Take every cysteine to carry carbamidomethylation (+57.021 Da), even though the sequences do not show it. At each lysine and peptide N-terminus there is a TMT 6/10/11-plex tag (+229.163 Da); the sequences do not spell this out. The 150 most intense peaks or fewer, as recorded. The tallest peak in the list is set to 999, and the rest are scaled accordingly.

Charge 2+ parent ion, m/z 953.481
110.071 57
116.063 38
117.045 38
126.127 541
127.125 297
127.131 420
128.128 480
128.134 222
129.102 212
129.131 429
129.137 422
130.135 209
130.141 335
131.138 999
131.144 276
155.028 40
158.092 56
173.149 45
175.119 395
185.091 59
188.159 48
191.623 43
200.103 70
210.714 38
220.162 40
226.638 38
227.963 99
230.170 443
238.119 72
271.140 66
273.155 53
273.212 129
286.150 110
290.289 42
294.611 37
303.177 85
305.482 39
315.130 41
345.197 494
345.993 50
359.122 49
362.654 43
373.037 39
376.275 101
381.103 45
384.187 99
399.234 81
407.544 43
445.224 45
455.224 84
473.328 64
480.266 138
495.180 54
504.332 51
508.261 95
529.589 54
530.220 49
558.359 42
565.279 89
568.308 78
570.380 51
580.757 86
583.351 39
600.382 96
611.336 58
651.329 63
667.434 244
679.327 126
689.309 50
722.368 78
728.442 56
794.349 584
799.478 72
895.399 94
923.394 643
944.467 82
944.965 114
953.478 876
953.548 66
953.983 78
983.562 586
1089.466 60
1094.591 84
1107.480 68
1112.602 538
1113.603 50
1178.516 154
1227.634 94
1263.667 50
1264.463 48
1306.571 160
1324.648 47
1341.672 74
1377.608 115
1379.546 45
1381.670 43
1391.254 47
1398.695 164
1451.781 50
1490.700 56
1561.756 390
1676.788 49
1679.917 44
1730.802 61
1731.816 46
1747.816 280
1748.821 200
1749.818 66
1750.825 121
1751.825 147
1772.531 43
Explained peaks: tag reporter at 126.127, tag reporter at 127.125, tag reporter at 127.131, tag reporter at 128.128, tag reporter at 128.134, tag reporter at 129.131, tag reporter at 129.137, tag reporter at 130.135, tag reporter at 130.141, tag reporter at 131.138, tag reporter at 131.144, y1-NH3 at 158.092, y1 at 175.119, PS internal at 185.091, AQ internal at 200.103, intact tag at 230.170, AQA internal at 271.140, y2-NH3 at 286.150, y2 at 303.177, b1 at 345.197, NDE internal at 359.122, PSAQ internal at 384.187, y3-NH3 at 399.234, PSAQA internal at 455.224, a2 at 480.266, b2 at 508.261, b3 at 565.279, PSAQAL internal at 568.308, y5-NH3 at 583.351, y5 at 600.382, a4 at 651.329, b4 at 679.327, y6 at 728.442, b5 at 794.349, y7 at 799.478, a6 at 895.399, b6 at 923.394, precursor-H2O(2+) at 944.467, precursor-NH3(2+) at 944.965, precursor(2+) at 953.478, precursor(2+)+i at 953.983, y9 at 983.562, b8-H2O at 1089.466, y10-H2O at 1094.591, b8 at 1107.480, y10 at 1112.602, y10+i at 1113.603, b9 at 1178.516, y11 at 1227.634, b10 at 1306.571, y12-NH3 at 1324.648, y12 at 1341.672, b11 at 1377.608, y13-NH3 at 1381.670, y13 at 1398.695, b12 at 1490.700, y14 at 1561.756
Proposed peptide: DYGNDEPSAQALLQR - 99%
Molecular formula: C78[13C]4H129N22[15N]O29
Monoisotopic mass: 1904.9431 Da
Matched intensity: 77%
Backbone bonds with an ion: 13 of 14
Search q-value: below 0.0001
Taxon: Drosophila melanogaster
Neutral mass: 1904.947 Da
Residues whose order the peaks leave open: P7-S8

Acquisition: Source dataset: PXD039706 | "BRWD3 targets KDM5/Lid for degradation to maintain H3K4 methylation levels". The sample comes from Drosophila melanogaster. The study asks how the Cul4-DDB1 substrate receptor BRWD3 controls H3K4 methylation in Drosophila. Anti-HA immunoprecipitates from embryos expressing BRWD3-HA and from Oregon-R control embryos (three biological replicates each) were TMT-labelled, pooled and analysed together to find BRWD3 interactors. 18-24 h embryos lysed in NP40 buffer; anti-HA magnetic bead IP; methanol/chloroform precipitation, trypsin digestion, TMT10plex labelling, pooled; MudPIT (C18/SCX) nanoLC-MS/MS with data-dependent HCD on Orbitrap. Sample conditions: material: embryos; time: 18-24 h after egg laying; extract: anti-HA immunoprecipitation; mixed conditions: BRWD3-HA IP and Oregon-R control IP, 3 replicates each. Proteins were subjected to digestion with trypsin. The spectra come from Orbitrap Fusion, and fragmentation was by HCD.